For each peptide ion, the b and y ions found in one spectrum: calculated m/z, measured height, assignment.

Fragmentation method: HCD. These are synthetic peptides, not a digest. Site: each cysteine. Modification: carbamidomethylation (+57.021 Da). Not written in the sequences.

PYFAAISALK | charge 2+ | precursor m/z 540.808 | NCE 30
(147.113, 0.20) (y(1))
(260.197, 0.04) (y(2))
(261.123, 0.55) (b(2))
(331.234, 0.05) (y(3))
(408.192, 0.17) (b(3))
(418.266, 0.13) (y(4))
(479.229, 0.05) (b(4))
(531.350, 0.07) (y(5))
(550.266, 0.05) (b(5))
(602.387, 0.16) (y(6))
(673.424, 0.35) (y(7))
(820.493, 1.00) (y(8))
(983.556, 0.45) (y(9))

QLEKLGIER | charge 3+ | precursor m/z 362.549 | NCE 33
(175.119, 0.42) (y(1))
(209.126, 0.01) (y(3)^2)
(237.637, 0.01) (y(4)^2)
(242.150, 0.01) (b(2))
(294.179, 0.01) (y(5)^2)
(304.162, 0.36) (y(2))
(358.227, 0.05) (y(6)^2)
(417.246, 0.17) (y(3))
(422.748, 0.01) (y(7)^2)
(456.263, 0.02) (b(8)^2)
(474.267, 1.00) (y(4))
(479.290, 0.01) (y(8)^2)
(587.351, 0.43) (y(5))
(715.446, 0.05) (y(6))
(844.489, 0.01) (y(7))

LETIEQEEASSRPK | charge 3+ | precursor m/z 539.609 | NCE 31
(147.113, 0.21) (y(1))
(243.134, 0.43) (b(2))
(244.166, 0.10) (y(2))
(344.182, 0.15) (b(3))
(487.299, 0.05) (y(4))
(516.259, 0.10) (y(9)^2)
(574.331, 0.21) (y(5))
(580.781, 0.31) (y(10)^2)
(637.323, 0.21) (y(11)^2)
(645.368, 0.24) (y(6))
(687.847, 1.00) (y(12)^2)
(752.368, 0.41) (y(13)^2)
(774.410, 0.13) (y(7))
(903.453, 0.09) (y(8))
(1031.512, 0.05) (y(9))
(1160.554, 0.09) (y(10))

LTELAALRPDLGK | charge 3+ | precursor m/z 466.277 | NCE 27
(147.113, 0.10) (y(1))
(204.134, 0.12) (y(2))
(215.139, 0.28) (b(2))
(317.218, 0.20) (y(3))
(344.182, 0.07) (b(3))
(435.264, 0.05) (y(8)^2)
(470.782, 0.27) (y(9)^2)
(527.324, 0.36) (y(10)^2)
(529.298, 0.05) (y(5))
(591.846, 0.89) (y(11)^2)
(642.370, 1.00) (y(12)^2)
(685.399, 0.04) (y(6))
(798.483, 0.06) (y(7))
(869.520, 0.08) (y(8))
(940.557, 0.14) (y(9))
(1053.641, 0.05) (y(10))

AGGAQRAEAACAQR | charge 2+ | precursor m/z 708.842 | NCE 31
(129.066, 0.06) (b(2))
(175.119, 1.00) (y(1))
(186.087, 0.20) (b(3))
(257.124, 0.18) (b(4))
(303.178, 0.10) (y(2))
(374.215, 0.15) (y(3))
(385.183, 0.14) (b(5))
(406.704, 0.07) (b(9)^2)
(516.754, 0.09) (y(9)^2)
(522.238, 0.13) (b(11)^2)
(534.245, 0.23) (y(4))
(541.284, 0.28) (b(6))
(557.757, 0.06) (b(12)^2)
(605.282, 0.30) (y(5))
(612.321, 0.12) (b(7))
(616.302, 0.06) (y(11)^2)
(621.786, 0.09) (b(13)^2)
(644.812, 0.10) (y(12)^2)
(673.323, 0.09) (y(13)^2)
(676.320, 0.97) (y(6))
(741.364, 0.74) (b(8))
(805.362, 0.32) (y(7))
(812.401, 0.27) (b(9))
(876.399, 0.94) (y(8))
(883.438, 0.47) (b(10))
(1043.469, 0.34) (b(11))
(1114.506, 0.46) (b(12))
(1242.564, 0.59) (b(13))

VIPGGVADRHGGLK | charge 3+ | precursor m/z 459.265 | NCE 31
(147.113, 0.09) (y(1))
(213.160, 0.10) (b(2))
(260.197, 0.02) (y(2))
(334.204, 0.03) (y(6)^2)
(374.240, 0.02) (y(4))
(427.236, 0.02) (y(8)^2)
(476.770, 0.01) (y(9)^2)
(505.281, 0.08) (y(10)^2)
(511.299, 0.01) (y(5))
(533.791, 0.36) (y(11)^2)
(582.318, 1.00) (y(12)^2)
(667.400, 0.04) (y(6))
(782.427, 0.02) (y(7))
(853.464, 0.06) (y(8))
(1009.554, 0.02) (y(10))
(1066.575, 0.05) (y(11))

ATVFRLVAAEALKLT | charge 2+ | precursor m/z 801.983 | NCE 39
(120.066, 0.02) (y(1))
(173.092, 0.09) (b(2))
(233.150, 0.04) (y(2))
(272.160, 0.03) (b(3))
(361.245, 0.18) (y(3))
(394.245, 0.03) (b(7)^2)
(419.229, 0.02) (b(4))
(429.763, 0.07) (b(8)^2)
(465.282, 0.05) (b(9)^2)
(474.329, 0.01) (y(4))
(529.803, 0.03) (b(10)^2)
(575.330, 0.14) (b(5))
(688.414, 0.08) (b(6))
(742.453, 0.26) (b(14)^2)
(787.482, 0.20) (b(7))
(858.520, 0.24) (b(8))
(929.557, 0.31) (b(9))
(1058.599, 1.00) (b(10))
(1129.636, 0.79) (b(11))
(1184.736, 0.01) (y(11))
(1242.720, 0.47) (b(12))
(1370.815, 0.09) (b(13))

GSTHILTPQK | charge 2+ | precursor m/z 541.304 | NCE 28
(145.061, 0.02) (b(2))
(147.113, 0.36) (y(1))
(246.108, 0.01) (b(3))
(275.171, 0.08) (y(2))
(355.695, 0.01) (b(7)^2)
(372.224, 1.00) (y(3))
(383.167, 0.48) (b(4))
(404.222, 0.07) (b(8)^2)
(418.753, 0.75) (y(7)^2)
(468.251, 0.33) (b(9)^2)
(469.277, 0.31) (y(8)^2)
(473.272, 0.49) (y(4))
(496.251, 0.68) (b(5))
(512.793, 0.09) (y(9)^2)
(586.356, 0.62) (y(5))
(609.336, 0.46) (b(6))
(699.440, 0.63) (y(6))
(710.383, 0.74) (b(7))
(807.436, 0.04) (b(8))
(836.499, 0.18) (y(7))
(935.495, 0.21) (b(9))
(937.547, 0.04) (y(8))